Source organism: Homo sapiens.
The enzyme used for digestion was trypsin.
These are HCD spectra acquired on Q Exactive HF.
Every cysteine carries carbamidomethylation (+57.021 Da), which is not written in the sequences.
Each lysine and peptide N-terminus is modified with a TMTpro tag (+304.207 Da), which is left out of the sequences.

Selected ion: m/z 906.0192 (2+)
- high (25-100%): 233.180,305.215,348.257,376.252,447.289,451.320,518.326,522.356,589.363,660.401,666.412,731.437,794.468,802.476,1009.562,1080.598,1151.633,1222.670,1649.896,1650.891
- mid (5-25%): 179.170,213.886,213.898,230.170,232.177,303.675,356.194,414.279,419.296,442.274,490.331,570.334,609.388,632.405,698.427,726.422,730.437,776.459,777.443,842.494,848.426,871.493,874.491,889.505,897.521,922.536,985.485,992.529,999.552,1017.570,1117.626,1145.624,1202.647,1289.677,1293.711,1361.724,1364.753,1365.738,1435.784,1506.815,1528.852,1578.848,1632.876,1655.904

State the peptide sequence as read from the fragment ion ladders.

The 2+ precursor at m/z 906.0192 corresponds to a neutral mass of 1810.024 Da.

In the y series, reading runs from the C-terminus and begins at water plus a proton (19.018):
y1 451.320: +432.302 = K(+304.21)
y2 522.356: +71.036 = A
y3 609.388: +87.032 = S
y4 666.412: +57.024 = G
y5 794.468: +128.056 = Q
y6 922.536: +128.068 = Q
y7 1009.562: +87.026 = S
y8 1080.598: +71.036 = A
y9 1151.633: +71.035 = A
y10 1222.670: +71.037 = A
y11 1293.711: +71.041 = A
y12 1364.753: +71.042 = A
y13 1435.784: +71.031 = A
Last y ion to MH+: 375.25 = A with the terminal +304.21

b series, read from the N-terminus, starting from a proton (1.007):
b1 376.252: +375.245 = A with the terminal +304.21
b2 447.289: +71.037 = A
b3 518.326: +71.037 = A
b4 589.363: +71.037 = A
b5 660.401: +71.038 = A
b6 731.437: +71.036 = A
b7 802.476: +71.039 = A
b8 889.505: +87.029 = S
b9 1017.570: +128.065 = Q
b10 1145.624: +128.054 = Q
b11 1202.647: +57.023 = G
b12 1289.677: +87.030 = S
Going from the last b ion to the whole peptide (MH+ minus water): 503.34 = possibly A + K(+304.21)

Peptide match AAAAAAASQQGSAK; calc. mass 1810.019 Da.

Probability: 0.99
Annotated peaks:
- 376.252: b1
- 589.363: b4
- 660.401: b5
- 518.326: b3
- 451.320: y1
- 731.437: b6
- 666.412: y4
- 447.289: b2
- 802.476: b7
- 305.215: whole tag
- 1009.562: y7
- 1080.598: y8
- 1151.633: y9
- 522.356: y2
- 794.468: y5
- 348.257: a1
- 1222.670: y10
- 889.505: b8
- 609.388: y3
- 1145.624: b10
- 922.536: y6
- 1364.753: y12
- 1293.711: y11
- 1289.677: b12
- 776.459: y5-H2O
- 777.443: y5-NH3
- 1017.570: b9
- 1435.784: y13
- 999.552: b9-H2O
- 632.405: a5
- 1202.647: b11
- 1117.626: a10
- 419.296: a2
- 490.331: a3
- 992.529: y7-NH3
- 871.493: b8-H2O